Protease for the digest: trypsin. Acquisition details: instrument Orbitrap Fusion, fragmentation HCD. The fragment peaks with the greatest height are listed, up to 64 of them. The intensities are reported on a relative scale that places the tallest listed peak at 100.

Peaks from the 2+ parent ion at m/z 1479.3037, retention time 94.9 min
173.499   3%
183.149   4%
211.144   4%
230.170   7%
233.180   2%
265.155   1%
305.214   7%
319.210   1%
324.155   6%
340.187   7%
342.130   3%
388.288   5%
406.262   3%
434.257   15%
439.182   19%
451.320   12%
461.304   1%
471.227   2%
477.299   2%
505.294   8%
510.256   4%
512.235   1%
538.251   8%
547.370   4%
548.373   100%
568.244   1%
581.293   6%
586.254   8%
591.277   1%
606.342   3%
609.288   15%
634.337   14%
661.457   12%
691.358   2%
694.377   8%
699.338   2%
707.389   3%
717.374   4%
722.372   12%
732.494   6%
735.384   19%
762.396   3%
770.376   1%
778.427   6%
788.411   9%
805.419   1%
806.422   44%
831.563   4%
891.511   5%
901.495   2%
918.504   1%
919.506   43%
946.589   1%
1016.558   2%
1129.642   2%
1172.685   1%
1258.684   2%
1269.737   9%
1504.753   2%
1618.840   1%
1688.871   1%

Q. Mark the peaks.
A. 451.320 is y1 +K[TMTpro], 548.373 is y2 +P, 661.457 is y3 +L, 732.494 is y4 +A, 831.563 is y5 +V, 946.589 is y6 +D, 1172.685 is y8 +PE, 1269.737 is y9 +P, 434.257 is b1 +[TMTpro]-E, 505.294 is b2 +A, 634.337 is b3 +E, 735.384 is b4 +T, 806.422 is b5 +A, 919.506 is b6 +L, 1016.558 is b7 +P, 1129.642 is b8 +I, 1258.684 is b9 +E, 1504.753 is b11 +MD, 1688.871 is b13 +LA, 717.374 is b4-H2O, 788.411 is b5-H2O, 901.495 is b6-H2O, 406.262 is a1, 477.299 is a2, 606.342 is a3, 707.389 is a4, 778.427 is a5, 891.511 is a6, 183.149 is internal LP-CO, 211.144 is internal LP, 324.155 is internal PPE, 340.187 is internal PIE, 342.130 is internal PED, 439.182 is internal PPED, 471.227 is internal PIEM, 512.235 is internal PEDVA, 538.251 is internal PPEDV, 586.254 is internal PIEMD, 609.288 is internal PPEDVA, 699.338 is internal PIEMDL, 305.214 is intact tag

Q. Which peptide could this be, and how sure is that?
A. [TMTpro]-EAETALPIEMDLAPPEDVALPK[TMTpro]
Certainty: very strong

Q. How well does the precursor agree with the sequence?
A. The mass error is -1.2 ppm, as the calculated m/z is 1479.3055.

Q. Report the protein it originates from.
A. Microtubule-associated protein 4 (Map4, Q5M7W5), residues 354 to 375.

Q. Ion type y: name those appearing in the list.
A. y1, y2, y3, y4, y5, y6, y8 and y9.

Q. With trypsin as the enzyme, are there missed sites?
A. Zero missed sites.